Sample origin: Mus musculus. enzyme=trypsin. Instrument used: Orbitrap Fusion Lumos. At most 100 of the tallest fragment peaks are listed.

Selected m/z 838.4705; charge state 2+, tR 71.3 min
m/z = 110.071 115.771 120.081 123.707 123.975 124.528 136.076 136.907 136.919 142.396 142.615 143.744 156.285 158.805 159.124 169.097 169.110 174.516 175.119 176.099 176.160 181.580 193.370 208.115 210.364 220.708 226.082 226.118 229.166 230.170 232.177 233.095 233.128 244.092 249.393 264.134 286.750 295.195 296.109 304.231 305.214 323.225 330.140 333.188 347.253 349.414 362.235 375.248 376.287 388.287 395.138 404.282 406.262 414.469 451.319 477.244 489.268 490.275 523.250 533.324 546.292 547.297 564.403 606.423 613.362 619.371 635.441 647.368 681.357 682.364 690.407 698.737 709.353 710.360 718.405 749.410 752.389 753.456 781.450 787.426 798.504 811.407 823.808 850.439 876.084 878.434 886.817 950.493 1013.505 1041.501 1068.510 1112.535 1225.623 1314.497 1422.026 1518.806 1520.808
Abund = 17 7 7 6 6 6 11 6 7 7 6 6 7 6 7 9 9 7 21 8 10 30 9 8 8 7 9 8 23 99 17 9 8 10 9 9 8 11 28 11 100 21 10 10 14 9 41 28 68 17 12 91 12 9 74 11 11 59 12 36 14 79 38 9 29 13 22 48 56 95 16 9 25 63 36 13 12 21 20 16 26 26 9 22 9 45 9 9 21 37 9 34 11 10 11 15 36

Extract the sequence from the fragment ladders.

Neutral mass 1674.926 Da (precursor m/z 838.4705, 2+).

y fragments, read from the C-terminus, starting with one water and one proton (19.018):
y1 451.319: +432.301 = K(+304.21)
y2 564.403: +113.084 = L/I
y3 635.441: +71.038 = A
y4 798.504: +163.063 = Y
Delta (MH+ - last y): 877.43 = residues not identified by this step

b ions read from the N-terminal end; the starting point is a proton (1.007):
b1 404.282: +403.275 = V with the terminal +304.21
b2 533.324: +129.042 = E
b3 647.368: +114.044 = N
b4 718.405: +71.037 = A
b5 878.434: +160.029 = C(+57.02)
b6 1041.501: +163.067 = Y
b7 1112.535: +71.034 = A
b8 1225.623: +113.088 = L/I
From the end of the b ladder to the whole peptide (MH+, less water): 432.30 = K(+304.21)

For the matched peptide, (tmtpro)-VENAC(cam)YALK(tmtpro), the calculated mass is 1674.926 Da. The mass differences alone cannot distinguish L from I.

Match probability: 0.99
Labelled peaks:
- 136.076: immonium Y
- 305.214: whole tag
- 376.287: a1
- 395.138: internal-AC(cam)Y
- 404.282: b1
- 451.319: y1
- 533.324: b2
- 564.403: y2
- 619.371: a3
- 635.441: y3
- 647.368: b3
- 690.407: a4
- 718.405: b4
- 798.504: y4
- 850.439: a5
- 878.434: b5
- 1013.505: a6
- 1041.501: b6
- 1112.535: b7
- 1225.623: b8